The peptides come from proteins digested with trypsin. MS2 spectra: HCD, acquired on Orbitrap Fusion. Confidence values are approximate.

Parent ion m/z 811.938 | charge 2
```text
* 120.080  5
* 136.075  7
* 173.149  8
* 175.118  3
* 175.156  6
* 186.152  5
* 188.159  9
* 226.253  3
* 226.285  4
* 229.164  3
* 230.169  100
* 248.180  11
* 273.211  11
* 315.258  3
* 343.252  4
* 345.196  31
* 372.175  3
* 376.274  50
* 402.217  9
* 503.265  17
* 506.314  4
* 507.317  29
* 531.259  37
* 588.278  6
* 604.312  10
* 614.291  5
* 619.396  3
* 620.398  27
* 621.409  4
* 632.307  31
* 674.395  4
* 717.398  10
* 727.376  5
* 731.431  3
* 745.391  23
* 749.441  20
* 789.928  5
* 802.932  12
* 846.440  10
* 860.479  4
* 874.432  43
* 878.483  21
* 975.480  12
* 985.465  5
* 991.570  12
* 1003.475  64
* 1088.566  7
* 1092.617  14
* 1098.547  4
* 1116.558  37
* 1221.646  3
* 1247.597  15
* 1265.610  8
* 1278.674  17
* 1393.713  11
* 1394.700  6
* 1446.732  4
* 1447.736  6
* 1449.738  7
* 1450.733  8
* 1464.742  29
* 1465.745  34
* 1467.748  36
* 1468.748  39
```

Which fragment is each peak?
230.169 tag ion, 345.196 b1, 372.175 int LEE, 376.274 y1, 402.217 b2, 503.265 a3, 507.317 y2, 531.259 b3, 604.312 a4, 614.291 b4-18, 620.398 y3, 632.307 b4, 717.398 a5, 727.376 b5-18, 731.431 y4-18, 745.391 b5, 749.441 y4, 802.932 precursor-18(2+), 846.440 a6, 860.479 y5-18, 874.432 b6, 878.483 y5, 975.480 a7, 985.465 b7-18, 991.570 y6, 1003.475 b7, 1088.566 a8, 1092.617 y7, 1098.547 b8-18, 1116.558 b8, 1221.646 y8, 1247.597 b9, 1278.674 y9

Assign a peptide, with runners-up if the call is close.
[TMT6plex]-DGETLEELMK[TMT6plex] (confident)

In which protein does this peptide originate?
Plastin-3 (PLS3, P13797), residues 257 to 266.

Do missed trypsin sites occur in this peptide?
Zero missed sites.